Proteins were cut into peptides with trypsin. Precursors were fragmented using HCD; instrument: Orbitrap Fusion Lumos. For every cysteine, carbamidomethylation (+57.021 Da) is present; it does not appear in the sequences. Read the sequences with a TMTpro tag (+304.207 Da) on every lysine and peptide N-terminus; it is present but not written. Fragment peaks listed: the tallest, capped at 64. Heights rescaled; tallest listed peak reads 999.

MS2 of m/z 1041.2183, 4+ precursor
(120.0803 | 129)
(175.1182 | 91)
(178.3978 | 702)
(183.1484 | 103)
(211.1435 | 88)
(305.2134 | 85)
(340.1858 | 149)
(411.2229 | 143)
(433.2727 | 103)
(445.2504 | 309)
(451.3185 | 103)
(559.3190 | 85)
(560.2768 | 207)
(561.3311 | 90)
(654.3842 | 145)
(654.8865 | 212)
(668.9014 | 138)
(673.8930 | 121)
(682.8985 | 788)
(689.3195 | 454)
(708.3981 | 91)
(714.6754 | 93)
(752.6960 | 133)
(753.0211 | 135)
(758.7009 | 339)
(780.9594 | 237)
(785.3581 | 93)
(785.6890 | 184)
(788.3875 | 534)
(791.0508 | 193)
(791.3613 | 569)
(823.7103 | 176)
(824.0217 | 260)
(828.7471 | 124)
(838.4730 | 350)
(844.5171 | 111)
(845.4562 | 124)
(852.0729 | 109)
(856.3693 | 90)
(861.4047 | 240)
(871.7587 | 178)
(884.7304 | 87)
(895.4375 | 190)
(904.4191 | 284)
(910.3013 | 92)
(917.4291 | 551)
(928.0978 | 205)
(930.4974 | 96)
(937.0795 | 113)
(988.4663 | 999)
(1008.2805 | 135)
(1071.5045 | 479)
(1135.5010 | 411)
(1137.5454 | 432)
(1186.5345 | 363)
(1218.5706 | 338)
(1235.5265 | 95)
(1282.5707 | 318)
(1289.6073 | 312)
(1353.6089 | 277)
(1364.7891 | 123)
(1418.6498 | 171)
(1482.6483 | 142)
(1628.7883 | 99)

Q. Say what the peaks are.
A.
* 175.1182 = y1 +R
* 445.2504 = y4 +QAA
* 560.2768 = y5 +D
* 689.3195 = y6 +E
* 788.3875 = y7 +V
* 917.4291 = y8 +E
* 988.4663 = y9 +A
* 1135.5010 = y10 +M(+15.99)
* 1282.5707 = y11 +F
* 1353.6089 = y12 +A
* 1482.6483 = y13 +E
* 433.2727 = b1 +Q
* 561.3311 = b2 +Q
* 708.3981 = b3 +F
* 845.4562 = b4 +H
* 1364.7891 = b6 +SK
* 682.8985 = b6^2
* 780.9594 = b8^2 +PV
* 838.4730 = b9^2 +D
* 559.3190 = b9^3
* 1235.5265 = b15^2
* 824.0217 = b15^3
* 856.3693 = b16^3 +P
* 937.0795 = b18^3 +LE
* 1218.5706 = y11-CH4SO
* 1289.6073 = y12-CH4SO
* 1418.6498 = y13-CH4SO
* 1628.7883 = y15-CH4SO
* 673.8930 = b6-H2O^2
* 930.4974 = b11-H3PO4^2
* 1071.5045 = b13-H3PO4^2
* 1186.5345 = b15-H3PO4^2
* 183.1484 = int PL-CO
* 211.1435 = int PL
* 340.1858 = int PLE
* 411.2229 = int PLEA
* 120.0803 = F immonium
* 305.2134 = tag ion

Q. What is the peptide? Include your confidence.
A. QQFHSKPVDS(+79.97)DS(+79.97)DDDPLEAFM(+15.99)AEVEDQAAR, highly likely, 90%

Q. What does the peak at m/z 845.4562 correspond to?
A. m/z 845.4562 is b4: the first 4 residues (QQFH), charge 1+.

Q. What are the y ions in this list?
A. y1, y4, y5, y6, y7, y8, y9, y10, y11, y12 and y13.

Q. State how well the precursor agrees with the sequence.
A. Theory gives m/z 1041.2125; the error is then +5.6 ppm.